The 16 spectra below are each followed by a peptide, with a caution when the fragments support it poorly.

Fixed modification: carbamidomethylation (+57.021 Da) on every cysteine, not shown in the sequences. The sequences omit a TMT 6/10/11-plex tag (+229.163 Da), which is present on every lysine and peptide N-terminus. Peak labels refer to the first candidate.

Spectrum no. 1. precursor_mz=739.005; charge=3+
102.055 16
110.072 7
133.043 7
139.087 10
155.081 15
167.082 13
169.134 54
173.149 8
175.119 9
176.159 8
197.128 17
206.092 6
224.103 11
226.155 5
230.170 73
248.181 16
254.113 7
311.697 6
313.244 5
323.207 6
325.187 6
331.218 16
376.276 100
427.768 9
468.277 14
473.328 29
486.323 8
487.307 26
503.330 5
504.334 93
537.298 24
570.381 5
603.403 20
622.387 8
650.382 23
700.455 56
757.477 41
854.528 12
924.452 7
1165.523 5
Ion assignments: 376.28 [y1+ +K]; 504.33 [y2+ +Q]; 603.40 [y3+ +V]; 700.46 [y4+ +P]; 757.48 [y5+ +G]; 854.53 [y6+ +P]; 427.77 [y6++]; 331.22 [b1+ +T]; 468.28 [b2+ +H]; 486.32 [y2-H2O+]; 487.31 [y2-NH3+]; 537.30 [b3-H3PO4+]; 650.38 [b4-H3PO4+]; 924.45 [b6-H3PO4+]; 155.08 [int(PG)]; 169.13 [int(PV-CO)]; 197.13 [int(PV)]; 325.19 [int(PVQ)]; 110.07 [immonium H]; 133.04 [immonium C(cam)]; 230.17 [cleaved tag]
Sequence: THS[+79.9663]LCNGDS[+79.9663]PGPVQK
Estimated probability: 99%
Lower-ranked matches: none found
Cleavages seen: 8 of 14 | Precursor neutral mass: 2213.993 Da | Residues the ladder does not order: S3-S9

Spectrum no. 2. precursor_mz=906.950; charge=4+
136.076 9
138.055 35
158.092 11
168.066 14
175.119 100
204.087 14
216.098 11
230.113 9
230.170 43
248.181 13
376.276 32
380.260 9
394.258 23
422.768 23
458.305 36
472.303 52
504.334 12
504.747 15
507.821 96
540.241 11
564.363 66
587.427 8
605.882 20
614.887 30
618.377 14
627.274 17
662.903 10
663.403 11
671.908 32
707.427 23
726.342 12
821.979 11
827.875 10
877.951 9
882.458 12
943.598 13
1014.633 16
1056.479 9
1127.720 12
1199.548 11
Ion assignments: no ion series assigned
Sequence: no confident match
Precursor neutral mass: 3623.771 Da

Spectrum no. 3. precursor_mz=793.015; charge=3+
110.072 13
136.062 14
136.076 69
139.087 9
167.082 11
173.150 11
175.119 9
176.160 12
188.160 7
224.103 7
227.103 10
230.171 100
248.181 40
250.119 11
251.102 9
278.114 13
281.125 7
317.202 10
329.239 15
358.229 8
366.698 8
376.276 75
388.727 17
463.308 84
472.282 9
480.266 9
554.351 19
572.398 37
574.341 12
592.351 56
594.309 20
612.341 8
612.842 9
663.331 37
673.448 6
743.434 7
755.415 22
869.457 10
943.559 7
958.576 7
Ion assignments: no ion series assigned
Sequence: unknown
Precursor neutral mass: 2376.023 Da

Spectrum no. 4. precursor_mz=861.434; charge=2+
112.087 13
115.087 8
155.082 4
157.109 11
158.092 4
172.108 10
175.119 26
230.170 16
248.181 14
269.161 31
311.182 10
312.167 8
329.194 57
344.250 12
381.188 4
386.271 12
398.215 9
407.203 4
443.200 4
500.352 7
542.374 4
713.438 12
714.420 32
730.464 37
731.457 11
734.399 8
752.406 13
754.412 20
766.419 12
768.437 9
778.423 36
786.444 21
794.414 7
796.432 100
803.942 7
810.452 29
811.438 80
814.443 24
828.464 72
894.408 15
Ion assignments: 175.12 [y1+ +R]; 329.19 [y3+ +PG]; 894.41 [y8+]; 386.27 [b1+ +R]; 542.37 [b2+ +R]; 713.44 [b4+ +GN]; 828.46 [b5+ +D]; 157.11 [y1-H2O+]; 158.09 [y1-NH3+]; 311.18 [y3-H2O+]; 312.17 [y3-NH3+]; 398.22 [y4-H3PO4+]; 796.43 [y8-H3PO4+]; 810.45 [b5-H2O+]; 811.44 [b5-NH3+]; 155.08 [int(PG)]; 443.20 [int(RGND)]; 112.09 [immonium R-NH3]; 230.17 [cleaved tag]
Sequence: RRGNDPLTSS[+79.9663]PGR
Estimated probability: 95%
Lower-ranked matches: none found
Cleavages seen: 6 of 12 | Precursor neutral mass: 1720.853 Da | Residues the ladder does not order: G3-N4, P6-S10, P11-G12

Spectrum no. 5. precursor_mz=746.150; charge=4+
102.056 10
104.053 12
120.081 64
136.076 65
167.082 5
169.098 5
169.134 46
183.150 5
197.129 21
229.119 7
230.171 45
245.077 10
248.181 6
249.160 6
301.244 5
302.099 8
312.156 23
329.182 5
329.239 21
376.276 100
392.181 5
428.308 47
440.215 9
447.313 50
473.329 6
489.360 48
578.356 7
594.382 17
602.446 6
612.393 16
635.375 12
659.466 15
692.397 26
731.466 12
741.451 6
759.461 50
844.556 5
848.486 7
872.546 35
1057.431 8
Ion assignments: no ion series assigned
Sequence: not identified
Precursor neutral mass: 2980.571 Da

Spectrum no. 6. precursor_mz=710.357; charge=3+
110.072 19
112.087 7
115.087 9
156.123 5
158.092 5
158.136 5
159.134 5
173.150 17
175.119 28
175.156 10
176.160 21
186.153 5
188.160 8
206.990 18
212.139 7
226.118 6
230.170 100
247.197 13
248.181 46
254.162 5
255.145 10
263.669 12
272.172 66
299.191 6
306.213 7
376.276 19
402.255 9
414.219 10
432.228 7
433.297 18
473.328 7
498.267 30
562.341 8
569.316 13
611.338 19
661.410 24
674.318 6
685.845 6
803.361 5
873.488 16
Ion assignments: 376.28 [y1+ +K]; 433.30 [y2+ +G]; 562.34 [y3+ +E]; 661.41 [y4+ +V]; 873.49 [y6+ +PD]; 414.22 [b2-H3PO4+]; 685.85 [b8-H3PO4++]; 230.17 [cleaved tag]
Sequence: S[+79.9663]DEEEKPDVEGK
Estimated probability: 99%
Lower-ranked matches: none found
Cleavages seen: 5 of 11 | Precursor neutral mass: 2128.049 Da | Residues the ladder does not order: S1-K6, P7-D8

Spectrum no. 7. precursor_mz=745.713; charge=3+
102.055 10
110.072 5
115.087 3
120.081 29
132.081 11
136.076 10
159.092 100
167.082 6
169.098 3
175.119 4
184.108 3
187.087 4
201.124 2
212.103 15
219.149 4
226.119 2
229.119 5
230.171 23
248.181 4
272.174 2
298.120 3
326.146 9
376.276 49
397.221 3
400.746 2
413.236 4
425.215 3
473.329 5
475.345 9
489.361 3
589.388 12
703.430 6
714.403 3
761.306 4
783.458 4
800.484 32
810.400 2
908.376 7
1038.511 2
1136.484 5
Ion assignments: 376.28 [y1+ +K]; 475.35 [y2+ +V]; 589.39 [y3+ +N]; 703.43 [y4+ +N]; 800.48 [y5+ +P]; 400.75 [y5++]; 761.31 [b4+]; 908.38 [b5+ +F]; 1136.48 [b7+ +VE]; 783.46 [y5-NH3+]; 413.24 [b2-H3PO4+]; 810.40 [b5-H3PO4+]; 1038.51 [b7-H3PO4+]; 184.11 [int(PN-CO)]; 201.12 [int(VE-CO)]; 212.10 [int(PN)]; 229.12 [int(VE)]; 326.15 [int(PNN)]; 397.22 [int(WIP)]; 425.22 [int(PNNV)]; 102.06 [immonium E]; 120.08 [immonium F]; 136.08 [immonium Y]; 159.09 [immonium W]; 230.17 [cleaved tag]
Sequence: NS[+79.9663]SYFVEWIPNNVK
Estimated probability: 65%
Lower-ranked matches: NSS[+79.9663]YFVEWIPNNVK (30%)
Same sequence; the site is what is uncertain.
Precursor neutral mass: 2234.117 Da

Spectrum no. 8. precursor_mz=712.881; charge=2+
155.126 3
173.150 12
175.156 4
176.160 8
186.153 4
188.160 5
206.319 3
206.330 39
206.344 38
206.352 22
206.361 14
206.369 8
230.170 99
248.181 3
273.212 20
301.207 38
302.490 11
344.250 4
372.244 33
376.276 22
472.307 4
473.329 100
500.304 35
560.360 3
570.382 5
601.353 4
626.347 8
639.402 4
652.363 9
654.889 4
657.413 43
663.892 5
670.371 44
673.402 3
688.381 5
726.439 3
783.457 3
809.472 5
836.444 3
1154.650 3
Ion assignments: 376.28 [y1+ +K]; 473.33 [y2+ +P]; 570.38 [y3+ +P]; 657.41 [y4+ +S]; 639.40 [y4-H2O+]; 670.37 [b4-H3PO4+]; 663.89 [p-H3PO4++]; 230.17 [cleaved tag]
Sequence: S[+79.9663]RSQSPPK
Estimated probability: 45%
Lower-ranked matches: SRS[+79.9663]QSPPK (30%); SRSQS[+79.9663]PPK (10%); GRS[+79.9663]GTPSPK (5%)
Precursor neutral mass: 1423.747 Da

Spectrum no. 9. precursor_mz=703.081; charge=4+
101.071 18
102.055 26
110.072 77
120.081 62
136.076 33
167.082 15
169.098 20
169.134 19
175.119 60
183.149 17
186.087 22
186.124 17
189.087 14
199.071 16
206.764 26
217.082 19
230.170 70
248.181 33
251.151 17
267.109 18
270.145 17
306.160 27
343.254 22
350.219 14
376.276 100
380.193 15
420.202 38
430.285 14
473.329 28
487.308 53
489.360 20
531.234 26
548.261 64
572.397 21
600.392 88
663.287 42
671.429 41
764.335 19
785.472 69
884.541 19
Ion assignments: no ion series assigned
Sequence: unassigned
Precursor neutral mass: 2808.295 Da

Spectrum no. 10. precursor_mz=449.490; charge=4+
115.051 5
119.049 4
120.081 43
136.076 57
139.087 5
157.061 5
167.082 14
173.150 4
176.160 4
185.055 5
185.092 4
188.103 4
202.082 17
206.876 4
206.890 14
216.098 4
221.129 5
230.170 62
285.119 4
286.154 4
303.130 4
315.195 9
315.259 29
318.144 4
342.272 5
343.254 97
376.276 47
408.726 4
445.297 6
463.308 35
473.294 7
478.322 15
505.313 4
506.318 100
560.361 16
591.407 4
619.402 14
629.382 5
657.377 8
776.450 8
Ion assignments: 376.28 [y1+ +K]; 463.31 [y2+ +S]; 560.36 [y3+ +P]; 343.25 [b1+ +I]; 506.32 [b2+ +Y]; 619.40 [b3+ +I]; 445.30 [y2-H2O+]; 629.38 [y4-H3PO4+]; 315.20 [y4-H3PO4++]; 776.45 [y5-H3PO4+]; 315.26 [a1+]; 478.32 [a2+]; 591.41 [a3+]; 167.08 [int(PS-H2O)]; 185.09 [int(PS)]; 188.10 [int(NT-CO)]; 202.08 [int(SN)]; 216.10 [int(NT)]; 285.12 [int(SNT-H2O)]; 303.13 [int(SNT)]; 120.08 [immonium F]; 136.08 [immonium Y]; 230.17 [cleaved tag]
Sequence: IYISNTFS[+79.9663]PSK
Estimated probability: 98%
Lower-ranked matches: none found
Cleavages seen: 6 of 10 | Precursor neutral mass: 1793.931 Da | Residues the ladder does not order: S4-S8

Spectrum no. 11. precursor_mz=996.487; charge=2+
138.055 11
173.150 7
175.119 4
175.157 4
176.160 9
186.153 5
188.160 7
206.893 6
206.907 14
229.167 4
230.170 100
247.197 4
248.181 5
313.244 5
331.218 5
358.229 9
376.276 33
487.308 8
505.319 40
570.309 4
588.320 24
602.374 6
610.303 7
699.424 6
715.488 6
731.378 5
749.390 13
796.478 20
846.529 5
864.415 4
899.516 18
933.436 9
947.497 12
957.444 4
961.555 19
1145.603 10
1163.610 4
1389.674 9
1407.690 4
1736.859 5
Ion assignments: 376.28 [y1+ +K]; 505.32 [y2+ +E]; 749.39 [y4+ +ED]; 864.42 [y5+ +D]; 358.23 [b1+ +Q]; 715.49 [b2+ +K]; 846.53 [b3+ +M]; 961.56 [b4+ +D]; 487.31 [y2-H2O+]; 731.38 [y4-H2O+]; 933.44 [y6-H3PO4+]; 1145.60 [b6-H3PO4+]; 1389.67 [b8-H3PO4+]; 947.50 [p-H3PO4++]; 230.17 [cleaved tag]
Sequence: QKMDS[+79.9663]DEDEK
Estimated probability: 99%
Lower-ranked matches: none found
Cleavages seen: 8 of 9 | Precursor neutral mass: 1990.959 Da | Residues the ladder does not order: E7-D8

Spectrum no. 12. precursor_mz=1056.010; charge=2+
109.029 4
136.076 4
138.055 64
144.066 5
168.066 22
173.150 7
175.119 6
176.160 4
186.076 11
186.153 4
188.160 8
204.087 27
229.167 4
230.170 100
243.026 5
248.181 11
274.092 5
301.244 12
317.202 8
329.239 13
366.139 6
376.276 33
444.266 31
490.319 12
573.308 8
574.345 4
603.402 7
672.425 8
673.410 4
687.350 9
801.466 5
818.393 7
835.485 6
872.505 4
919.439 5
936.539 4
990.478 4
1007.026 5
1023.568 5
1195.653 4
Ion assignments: 376.28 [y1+ +K]; 490.32 [y2+ +N]; 603.40 [y3+ +L]; 329.24 [b1+ +V]; 444.27 [b2+ +D]; 573.31 [b3+ +E]; 687.35 [b4+ +N]; 818.39 [b5+ +M]; 919.44 [b6+ +T]; 990.48 [b7+ +A]; 672.43 [y4-H3PO4+]; 835.49 [y5-H3PO4+]; 936.54 [y6-H3PO4+]; 1023.57 [y7-H3PO4+]; 1195.65 [y9-H3PO4+]; 301.24 [a1+]; 1007.03 [p-H3PO4++]; 136.08 [immonium Y]; 230.17 [cleaved tag]
Sequence: VDENMTASTYS[+79.9663]LNK
Estimated probability: 98%
Lower-ranked matches: none found
Cleavages seen: 10 of 13 | Precursor neutral mass: 2110.005 Da | Residues the ladder does not order: S8-S11

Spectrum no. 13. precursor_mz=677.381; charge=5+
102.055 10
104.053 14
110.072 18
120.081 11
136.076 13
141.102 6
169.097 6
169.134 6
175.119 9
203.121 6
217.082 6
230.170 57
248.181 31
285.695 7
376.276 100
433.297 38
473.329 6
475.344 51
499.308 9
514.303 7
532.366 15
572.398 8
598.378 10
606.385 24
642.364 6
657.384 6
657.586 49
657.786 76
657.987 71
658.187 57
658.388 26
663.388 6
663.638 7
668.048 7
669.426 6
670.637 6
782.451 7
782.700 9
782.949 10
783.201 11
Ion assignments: no ion series assigned
Sequence: no confident match
Precursor neutral mass: 3381.869 Da

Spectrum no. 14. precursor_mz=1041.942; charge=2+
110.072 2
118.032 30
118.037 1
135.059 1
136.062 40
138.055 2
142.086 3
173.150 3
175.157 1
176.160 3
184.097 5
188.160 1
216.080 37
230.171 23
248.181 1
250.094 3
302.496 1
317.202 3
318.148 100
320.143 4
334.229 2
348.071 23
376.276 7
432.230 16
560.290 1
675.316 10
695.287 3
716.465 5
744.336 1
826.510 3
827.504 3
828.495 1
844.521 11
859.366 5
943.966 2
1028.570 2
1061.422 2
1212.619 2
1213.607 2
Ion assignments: no ion series assigned
Sequence: not identified
Precursor neutral mass: 2081.869 Da

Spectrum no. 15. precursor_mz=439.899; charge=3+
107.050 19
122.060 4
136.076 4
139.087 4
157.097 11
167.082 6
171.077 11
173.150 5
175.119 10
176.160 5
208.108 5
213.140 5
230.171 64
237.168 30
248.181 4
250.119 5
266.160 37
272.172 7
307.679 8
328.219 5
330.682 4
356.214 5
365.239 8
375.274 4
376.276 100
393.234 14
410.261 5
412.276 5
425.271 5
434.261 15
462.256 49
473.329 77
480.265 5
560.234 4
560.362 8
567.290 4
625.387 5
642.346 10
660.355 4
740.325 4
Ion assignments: 376.28 [y1+ +K]; 473.33 [y2+ +P]; 237.17 [y2++]; 560.36 [y3+ +S]; 393.23 [b1+ +Y]; 560.23 [b2+ +S[+79.9663]]; 272.17 [y3-NH3++]; 462.26 [b2-H3PO4+]; 660.36 [b4-H3PO4+]; 740.33 [b4-H2O+]; 365.24 [a1+]; 136.08 [immonium Y]; 230.17 [cleaved tag]
Sequence: YS[+79.9663]PTSPK
Estimated probability: 98%
Lower-ranked matches: none found
Cleavages seen: 5 of 6 | Precursor neutral mass: 1316.675 Da | Residues the ladder does not order: P3-T4

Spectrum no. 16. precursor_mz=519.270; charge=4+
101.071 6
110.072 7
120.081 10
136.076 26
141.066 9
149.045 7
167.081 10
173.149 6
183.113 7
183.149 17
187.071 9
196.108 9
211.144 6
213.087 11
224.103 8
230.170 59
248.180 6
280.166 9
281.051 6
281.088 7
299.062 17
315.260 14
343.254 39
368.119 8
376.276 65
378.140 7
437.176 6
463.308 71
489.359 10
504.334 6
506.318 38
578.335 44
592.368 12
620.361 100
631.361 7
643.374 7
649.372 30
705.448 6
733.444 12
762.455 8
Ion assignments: 376.28 [y1+ +K]; 463.31 [y2+ +S]; 578.34 [y3+ +D]; 649.37 [y4+ +A]; 762.46 [y5+ +L]; 343.25 [b1+ +I]; 506.32 [b2+ +Y]; 620.36 [b3+ +N]; 733.44 [b4+ +I]; 631.36 [y4-H2O+]; 315.26 [a1+]; 592.37 [a3+]; 705.45 [a4+]; 183.15 [int(PL-CO)]; 187.07 [int(AD)]; 211.14 [int(PL)]; 378.14 [int(S[+79.9663]PL)]; 136.08 [immonium Y]; 230.17 [cleaved tag]
Sequence: IYNISGNGS[+79.9663]PLADSK
Estimated probability: 70%
Lower-ranked matches: IYNIS[+79.9663]GNGSPLADSK (30%)
Same sequence; the site is what is uncertain.
Precursor neutral mass: 2073.051 Da

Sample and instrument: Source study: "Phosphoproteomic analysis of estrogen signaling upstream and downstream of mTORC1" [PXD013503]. Sample from Homo sapiens. The study examines how estrogen signaling in breast cancer cells acts upstream and downstream of mTORC1 by comparing phosphoproteomes of cells treated with estrogen alone or with estrogen plus the mTOR inhibitor rapamycin. The samples were TMT-labelled and pooled, and each run holds all conditions mixed. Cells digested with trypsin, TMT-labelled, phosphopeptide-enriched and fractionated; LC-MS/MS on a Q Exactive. Acquisition instrument: Q Exactive.